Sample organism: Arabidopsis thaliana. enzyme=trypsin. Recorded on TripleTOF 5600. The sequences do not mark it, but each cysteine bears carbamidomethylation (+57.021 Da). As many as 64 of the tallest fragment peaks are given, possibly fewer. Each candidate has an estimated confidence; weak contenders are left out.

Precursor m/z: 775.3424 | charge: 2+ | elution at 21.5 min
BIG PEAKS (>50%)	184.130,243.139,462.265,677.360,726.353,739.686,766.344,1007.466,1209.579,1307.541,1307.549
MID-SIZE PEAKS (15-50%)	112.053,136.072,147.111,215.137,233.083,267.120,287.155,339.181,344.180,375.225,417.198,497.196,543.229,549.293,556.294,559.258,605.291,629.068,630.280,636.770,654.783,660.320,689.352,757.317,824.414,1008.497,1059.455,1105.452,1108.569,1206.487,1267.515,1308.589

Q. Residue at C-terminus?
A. Lysine, i.e. K.

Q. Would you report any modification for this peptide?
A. The answer is yes: phosphorylation on S6.

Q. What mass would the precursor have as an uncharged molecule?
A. 1548.670 Da; that is (m/z − 1.00728) times 2.

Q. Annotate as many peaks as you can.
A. 147.111 y1 | 375.225 y3 | 462.265 y4 | 549.293 y5 | 677.360 y6 | 339.181 y6(2+) | 824.414 y7 | 1105.452 y9 | 1206.487 y10 | 1307.549 y11 | 243.139 b2 | 344.180 b3 | 559.258 b5 | 660.320 y6-NH3 | 1007.466 y9-H3PO4 | 1108.569 y10-H3PO4 | 1209.579 y11-H3PO4 | 605.291 y11-H3PO4(2+) | 215.137 a2 | 726.353 precursor-H3PO4(2+) | 766.344 precursor-H2O(2+)

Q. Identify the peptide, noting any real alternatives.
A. LETTNS[+79.9663]FQSSVEK, 95%

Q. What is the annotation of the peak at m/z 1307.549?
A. What appears at m/z 1307.549 is y11, namely the last 11 residues (TTNSFQSSVEK), charge 1+.